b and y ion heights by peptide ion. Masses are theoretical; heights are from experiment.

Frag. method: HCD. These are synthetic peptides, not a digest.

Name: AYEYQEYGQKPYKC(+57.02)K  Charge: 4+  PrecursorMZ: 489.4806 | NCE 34
> [147.113,1884] = y1
> [200.105,113] = y4 3+
> [235.108,7197] = b2
> [307.143,6226] = y2
> [336.848,97] = y8 3+
> [348.181,784] = y5 2+
> [364.150,4797] = b3
> [391.202,489] = y9 3+
> [412.228,1359] = y6 2+
> [435.238,1995] = y3
> [476.258,248] = y7 2+
> [504.768,7832] = y8 2+
> [527.214,1008] = b4
> [531.257,211] = y12 3+
> [550.260,318] = b13 3+
> [586.300,6206] = y9 2+
> [598.302,1075] = y4
> [650.821,2891] = y10 2+
> [655.272,326] = b5
> [695.354,10000] = y5
> [714.851,663] = y11 2+
> [784.315,267] = b6
> [796.382,577] = y12 2+
> [823.449,1826] = y6
> [860.904,179] = y13 2+
> [951.508,115] = y7
> [1008.530,815] = y8
> [1171.593,360] = y9
> [1300.635,190] = y10

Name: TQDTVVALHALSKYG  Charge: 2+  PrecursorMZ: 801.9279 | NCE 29
> [230.114,10000] = b2
> [239.103,2019] = y2
> [345.140,4768] = b3
> [367.198,2507] = y3
> [446.188,3987] = b4
> [454.230,3008] = y4
> [545.257,2954] = b5
> [567.314,1135] = y5
> [638.351,1909] = y6
> [644.325,1656] = b6
> [715.362,1483] = b7
> [764.412,4167] = b14 2+
> [775.410,4673] = y7
> [888.494,2388] = y8
> [959.531,5483] = y9
> [1036.542,1545] = b10
> [1058.599,8774] = y10
> [1149.626,3433] = b11
> [1157.668,3743] = y11
> [1258.715,3745] = y12
> [1373.742,5171] = y13

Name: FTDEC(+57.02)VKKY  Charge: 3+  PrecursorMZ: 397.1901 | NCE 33
> [182.081,8740] = y1
> [249.123,1011] = b2
> [310.176,10000] = y2
> [349.189,2264] = y5 2+
> [364.150,424] = b3
> [413.710,3027] = y6 2+
> [438.271,7261] = y3
> [471.223,4680] = y7 2+
> [521.747,4919] = y8 2+
> [537.340,2668] = y4
> [697.370,5254] = y5
> [826.413,3635] = y6
> [941.440,1494] = y7

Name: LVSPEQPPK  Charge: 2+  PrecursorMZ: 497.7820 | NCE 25
> [147.113,130] = y1
> [213.160,4031] = b2
> [244.166,124] = y2
> [300.192,1080] = b3
> [341.218,1488] = y3
> [348.190,1680] = y6 2+
> [391.706,4128] = y7 2+
> [441.240,138] = y8 2+
> [469.277,309] = y4
> [598.320,287] = y5
> [654.346,84] = b6
> [695.372,3298] = y6
> [782.404,10000] = y7
> [881.473,854] = y8

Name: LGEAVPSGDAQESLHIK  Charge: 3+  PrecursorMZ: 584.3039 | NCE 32
> [147.113,528] = y1
> [171.113,2162] = b2
> [260.197,749] = y2
> [300.155,1550] = b3
> [371.193,2252] = b4
> [397.256,928] = y3
> [427.740,67] = y7 2+
> [463.259,105] = y8 2+
> [470.261,773] = b5
> [510.340,243] = y4
> [520.772,220] = y9 2+
> [549.283,401] = y10 2+
> [592.799,596] = y11 2+
> [597.372,915] = y5
> [641.325,10000] = y12 2+
> [690.859,839] = y13 2+
> [726.414,1158] = y6
> [746.357,314] = b15 2+
> [790.899,41] = y15 2+
> [819.410,121] = y16 2+
> [826.394,118] = b9
> [854.473,529] = y7
> [897.431,53] = b10
> [925.510,534] = y8
> [1040.537,171] = y9
> [1097.559,688] = y10
> [1154.532,41] = b12
> [1184.591,855] = y11
> [1281.643,1497] = y12

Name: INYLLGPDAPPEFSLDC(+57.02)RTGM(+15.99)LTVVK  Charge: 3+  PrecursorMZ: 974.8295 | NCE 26
> [147.113,351] = y1
> [228.134,4211] = b2
> [246.181,468] = y2
> [345.250,264] = y3
> [391.198,10000] = b3
> [446.297,314] = y4
> [504.282,4316] = b4
> [590.812,256] = y10 2+
> [617.366,1090] = b5
> [674.387,682] = b6
> [934.966,353] = y16 2+
> [957.504,345] = b9
> [983.492,4363] = y17 2+
> [1019.011,1772] = y18 2+
> [1054.557,222] = b10
> [1076.524,550] = y19 2+
> [1080.525,167] = b19 2+
> [1125.051,3486] = y20 2+
> [1153.561,5854] = y21 2+
> [1180.618,851] = y10
> [1210.103,1859] = y22 2+
> [1266.646,309] = y23 2+
> [1295.645,424] = y11

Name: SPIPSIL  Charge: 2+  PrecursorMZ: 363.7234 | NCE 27
> [132.102,10000] = y1
> [185.092,1460] = b2
> [298.176,2822] = b3
> [595.345,1242] = b6

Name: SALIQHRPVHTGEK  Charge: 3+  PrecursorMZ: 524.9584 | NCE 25
> [147.113,557] = y1
> [159.076,2357] = b2
> [272.160,2512] = b3
> [276.155,136] = y2
> [333.177,152] = y3
> [384.206,443] = y7 2+
> [385.245,572] = b4
> [403.735,1309] = b7 2+
> [434.225,296] = y4
> [462.257,848] = y8 2+
> [501.796,105] = b9 2+
> [513.303,171] = b5
> [530.786,2622] = y9 2+
> [570.325,385] = b10 2+
> [571.283,170] = y5
> [594.815,5581] = y10 2+
> [620.849,86] = b11 2+
> [649.360,132] = b12 2+
> [650.362,275] = b6
> [651.357,8291] = y11 2+
> [670.352,69] = y6
> [707.899,10000] = y12 2+
> [713.881,1792] = b13 2+
> [743.418,693] = y13 2+
> [767.405,977] = y7
> [806.463,196] = b7